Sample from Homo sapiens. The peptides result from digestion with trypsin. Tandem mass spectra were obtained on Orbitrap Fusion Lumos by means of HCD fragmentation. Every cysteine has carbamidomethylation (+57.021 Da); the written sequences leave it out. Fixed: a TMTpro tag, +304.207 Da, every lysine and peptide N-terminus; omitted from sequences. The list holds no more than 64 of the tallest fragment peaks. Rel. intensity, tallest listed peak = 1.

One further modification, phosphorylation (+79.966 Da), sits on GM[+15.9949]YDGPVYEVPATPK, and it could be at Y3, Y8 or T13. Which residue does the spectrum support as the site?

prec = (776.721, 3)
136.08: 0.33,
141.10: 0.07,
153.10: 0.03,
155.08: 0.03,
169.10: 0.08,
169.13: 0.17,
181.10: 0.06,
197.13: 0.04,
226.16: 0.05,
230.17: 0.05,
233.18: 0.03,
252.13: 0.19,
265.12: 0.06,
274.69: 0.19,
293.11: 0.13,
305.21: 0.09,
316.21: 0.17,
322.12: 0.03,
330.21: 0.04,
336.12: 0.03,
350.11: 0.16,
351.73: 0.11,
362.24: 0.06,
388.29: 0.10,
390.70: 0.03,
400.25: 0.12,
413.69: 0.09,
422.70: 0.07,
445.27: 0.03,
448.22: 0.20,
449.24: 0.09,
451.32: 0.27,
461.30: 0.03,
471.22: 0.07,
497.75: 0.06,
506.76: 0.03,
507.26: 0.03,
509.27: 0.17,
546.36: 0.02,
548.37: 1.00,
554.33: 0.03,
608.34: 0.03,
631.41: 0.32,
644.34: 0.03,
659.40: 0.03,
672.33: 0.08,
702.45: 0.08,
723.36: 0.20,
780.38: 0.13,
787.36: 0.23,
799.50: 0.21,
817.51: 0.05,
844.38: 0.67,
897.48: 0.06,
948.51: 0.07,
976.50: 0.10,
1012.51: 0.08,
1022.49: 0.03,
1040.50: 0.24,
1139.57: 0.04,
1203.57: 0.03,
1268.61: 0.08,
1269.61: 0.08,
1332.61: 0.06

It sits on T13: GM[+15.9949]YDGPVYEVPAT[+79.9663]PK. What is seen for y5²⁺ at 449.24, y5 at 897.48 and b9 at 1332.61 fits T13 and does not fit Y8. The modification must be on T13, not on Y3, to fit b4 at 787.36, b5 at 844.38 and b7 at 1040.50.

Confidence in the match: very high
Annotated peaks: 136.08 imm. Y | 141.10 internal-PA-CO | 155.08 internal-GP | 169.10 internal-PA | 169.13 internal-PV-CO | 197.13 internal-PV | 265.12 internal-YE-CO | 274.69 y2²⁺ | 293.11 internal-YE | 305.21 intact tag | 316.21 y3-H3PO4²⁺ | 336.12 internal-YDG | 350.11 internal-PAT[+79.9663] | 351.73 y4-H3PO4²⁺ | 362.24 b1 | 400.25 y5-H3PO4²⁺ | 445.27 b2-CH4SO | 449.24 y5²⁺ | 451.32 y1 | 509.27 b2 | 548.37 y2 | 608.34 b3-CH4SO | 631.41 y3-H3PO4 | 644.34 a3 | 672.33 b3 | 702.45 y4-H3PO4 | 723.36 b4-CH4SO | 780.38 b5-CH4SO | 787.36 b4 | 799.50 y5-H3PO4 | 844.38 b5 | 897.48 y5 | 976.50 b7-CH4SO | 1012.51 a7 | 1022.49 b7-H2O | 1040.50 b7 | 1139.57 b8-CH4SO | 1203.57 b8 | 1268.61 b9-CH4SO | 1269.61 b9-CH4SO+i | 1332.61 b9